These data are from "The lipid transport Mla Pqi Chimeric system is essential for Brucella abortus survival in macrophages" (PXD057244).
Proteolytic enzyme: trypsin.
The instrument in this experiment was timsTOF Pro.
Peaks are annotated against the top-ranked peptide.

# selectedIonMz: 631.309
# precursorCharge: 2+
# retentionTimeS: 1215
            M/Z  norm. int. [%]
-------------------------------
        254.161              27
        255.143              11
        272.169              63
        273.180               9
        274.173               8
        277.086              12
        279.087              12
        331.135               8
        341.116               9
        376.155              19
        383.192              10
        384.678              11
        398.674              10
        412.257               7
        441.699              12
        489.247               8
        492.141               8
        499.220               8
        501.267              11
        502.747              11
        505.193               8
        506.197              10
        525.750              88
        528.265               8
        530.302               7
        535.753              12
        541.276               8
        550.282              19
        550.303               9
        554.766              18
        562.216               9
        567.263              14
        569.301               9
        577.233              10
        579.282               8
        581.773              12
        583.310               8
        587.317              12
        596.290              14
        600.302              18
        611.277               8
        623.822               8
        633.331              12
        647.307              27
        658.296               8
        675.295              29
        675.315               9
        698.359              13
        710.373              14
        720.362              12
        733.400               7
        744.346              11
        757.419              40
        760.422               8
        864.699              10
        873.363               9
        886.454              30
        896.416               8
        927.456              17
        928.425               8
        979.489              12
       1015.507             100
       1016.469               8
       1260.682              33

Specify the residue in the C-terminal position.
Residue: arginine (R).

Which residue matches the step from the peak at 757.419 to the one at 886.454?
Difference 129.035, in line with glutamate (E) (residue mass 129.043).

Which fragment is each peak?
272.169: y2; 587.317: y5; 757.419: y7; 886.454: y8; 1015.507: y9; 581.773: y10(2+); 376.155: b3; 505.193: b4; 562.216: b5; 675.295: b6; 254.161: y2-18; 255.143: y2-17; 569.301: y5-18; 710.373: b7-64; 647.307: a6

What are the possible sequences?
VM[Oxidation]EEGIVTDPR
ID confidence: almost certain

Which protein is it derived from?
enoyl-CoA hydratase (fadB, Q578S1), residues 651 to 661.

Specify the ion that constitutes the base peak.
The annotation at m/z 1015.507 is y9, which stands for the last 9 residues (EEGIVTDPR), charge 1+.

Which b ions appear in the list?
b3, b4, b5 and b6.